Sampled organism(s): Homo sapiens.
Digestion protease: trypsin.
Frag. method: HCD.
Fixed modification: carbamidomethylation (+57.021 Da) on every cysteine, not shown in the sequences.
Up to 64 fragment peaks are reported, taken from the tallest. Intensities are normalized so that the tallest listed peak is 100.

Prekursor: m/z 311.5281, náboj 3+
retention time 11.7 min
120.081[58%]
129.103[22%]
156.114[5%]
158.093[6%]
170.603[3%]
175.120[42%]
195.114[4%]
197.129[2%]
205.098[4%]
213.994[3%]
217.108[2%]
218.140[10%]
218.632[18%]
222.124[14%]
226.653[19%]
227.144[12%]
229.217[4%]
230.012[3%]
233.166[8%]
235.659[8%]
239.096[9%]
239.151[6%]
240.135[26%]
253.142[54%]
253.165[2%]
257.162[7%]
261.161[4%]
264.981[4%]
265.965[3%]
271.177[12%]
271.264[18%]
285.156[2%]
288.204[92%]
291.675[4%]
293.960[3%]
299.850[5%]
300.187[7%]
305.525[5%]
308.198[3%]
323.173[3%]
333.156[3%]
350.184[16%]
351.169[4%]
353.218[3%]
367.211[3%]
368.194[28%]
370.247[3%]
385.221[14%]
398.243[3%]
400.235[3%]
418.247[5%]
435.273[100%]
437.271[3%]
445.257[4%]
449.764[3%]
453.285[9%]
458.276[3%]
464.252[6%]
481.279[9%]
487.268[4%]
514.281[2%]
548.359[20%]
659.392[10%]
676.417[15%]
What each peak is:
175.120,y1 +R
288.204,y2 +L
435.273,y3 +F
218.140,y3(2+)
548.359,y4 +I
676.417,y5 +Q
257.162,b2 +QK
385.221,b3 +Q
158.093,y1-NH3
271.177,y2-NH3
418.247,y3-NH3
659.392,y5-NH3
239.151,b2-H2O
240.135,b2-NH3
367.211,b3-H2O
368.194,b3-NH3
481.279,b4-NH3
305.525,parent-H2O(3+)
233.166,IF-CO internal
261.161,IF internal
370.247,KQI internal
120.081,Imm-F
Hits:
  QKQIFLR - 99%
Formula: C43H73N13O10 | Calculated monoisotopic mass: 931.5603 Da | Precursor error: +2.3 ppm | Share of listed intensity explained: 62% | Protein: GRB2-related adapter protein 2 (GRAP2, O75791) | Residues: 140-146 | Order not fixed by the main ion series: Q1-K2